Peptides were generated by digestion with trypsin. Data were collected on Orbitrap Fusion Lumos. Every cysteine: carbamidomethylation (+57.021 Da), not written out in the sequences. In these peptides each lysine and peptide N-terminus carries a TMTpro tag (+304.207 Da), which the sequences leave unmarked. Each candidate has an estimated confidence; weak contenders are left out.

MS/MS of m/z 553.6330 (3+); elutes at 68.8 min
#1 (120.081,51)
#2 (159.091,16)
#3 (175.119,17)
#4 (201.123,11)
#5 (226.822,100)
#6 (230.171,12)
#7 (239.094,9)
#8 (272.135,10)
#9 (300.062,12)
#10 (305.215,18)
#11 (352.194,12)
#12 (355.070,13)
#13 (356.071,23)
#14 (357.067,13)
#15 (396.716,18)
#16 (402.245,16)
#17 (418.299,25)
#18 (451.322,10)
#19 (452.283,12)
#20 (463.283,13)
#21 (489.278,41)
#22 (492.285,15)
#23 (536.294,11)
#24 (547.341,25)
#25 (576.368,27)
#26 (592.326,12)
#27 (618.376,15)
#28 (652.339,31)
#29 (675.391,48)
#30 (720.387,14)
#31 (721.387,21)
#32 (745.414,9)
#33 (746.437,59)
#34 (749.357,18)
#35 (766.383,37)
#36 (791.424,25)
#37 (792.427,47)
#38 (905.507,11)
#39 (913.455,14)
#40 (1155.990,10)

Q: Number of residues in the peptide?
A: Its length is 12 residues.

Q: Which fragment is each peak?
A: 175.12: y1 +R | 402.25: y3 +LN | 489.28: y4 +S | 652.34: y5 +Y | 766.38: y6 +N | 913.46: y7 +F | 418.30: b1 +L | 547.34: b2 +Q(deam) | 618.38: b3 +A | 675.39: b4 +G | 746.44: b5 +A | 272.14: y2-17 | 749.36: y6-17 | 201.12: internal SL | 120.08: imm(F) | 305.22: whole tag

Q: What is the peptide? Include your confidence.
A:
1. LQ(deam)AGAFNYSLNR (almost certain, 99%)

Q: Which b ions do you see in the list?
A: b1, b2, b3, b4 and b5.

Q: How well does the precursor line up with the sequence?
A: The m/z should be 553.6322 in theory, so the error is +1.4 ppm.

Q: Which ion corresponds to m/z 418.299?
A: The ion at m/z 418.299 is b1, corresponding to the first residue (L), charge 1+.